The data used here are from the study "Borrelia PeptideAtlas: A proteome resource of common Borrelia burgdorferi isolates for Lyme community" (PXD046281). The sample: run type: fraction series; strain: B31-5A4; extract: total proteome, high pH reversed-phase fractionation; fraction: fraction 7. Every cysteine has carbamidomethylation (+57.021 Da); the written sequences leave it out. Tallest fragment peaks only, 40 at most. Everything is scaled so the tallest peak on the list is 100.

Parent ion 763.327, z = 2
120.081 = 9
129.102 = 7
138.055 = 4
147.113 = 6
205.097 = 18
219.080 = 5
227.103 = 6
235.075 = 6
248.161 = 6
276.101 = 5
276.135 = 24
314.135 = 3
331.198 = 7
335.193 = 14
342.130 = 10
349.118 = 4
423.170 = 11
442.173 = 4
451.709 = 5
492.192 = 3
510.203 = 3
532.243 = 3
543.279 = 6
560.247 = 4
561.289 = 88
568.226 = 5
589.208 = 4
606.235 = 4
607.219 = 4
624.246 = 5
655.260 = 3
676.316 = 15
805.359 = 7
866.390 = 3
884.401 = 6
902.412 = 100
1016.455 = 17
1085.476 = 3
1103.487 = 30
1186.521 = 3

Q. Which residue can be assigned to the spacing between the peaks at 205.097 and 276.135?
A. Difference 71.038, in line with alanine (A) (residue mass 71.037).

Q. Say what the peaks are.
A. 147.113: y1, 248.161: y2, 335.193: y3, 561.289: y5, 676.316: y6, 805.359: y7, 902.412: y8, 451.709: y8^2+, 1016.455: y9, 1103.487: y10, 205.097: b2, 276.135: b3, 423.170: b4, 510.203: b5, 624.246: b6, 129.102: y1-H2O, 543.279: y5-H2O, 884.401: y8-H2O, 1085.476: y10-H2O, 1186.521: y11-CH4SO, 492.192: b5-H2O, 560.247: b6-CH4SO, 606.235: b6-H2O, 607.219: b6-NH3, 219.080: internal-AM(ox), 227.103: internal-PE, 235.075: internal-M(ox)S, 276.101: internal-GAM(ox), 314.135: internal-PES, 342.130: internal-PED, 349.118: internal-M(ox)SN, 568.226: internal-PEDPE, 655.260: internal-PEDPES, 120.081: imm. F

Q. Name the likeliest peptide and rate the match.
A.
#1 FGAM(ox)SNPEDPESTK - very strong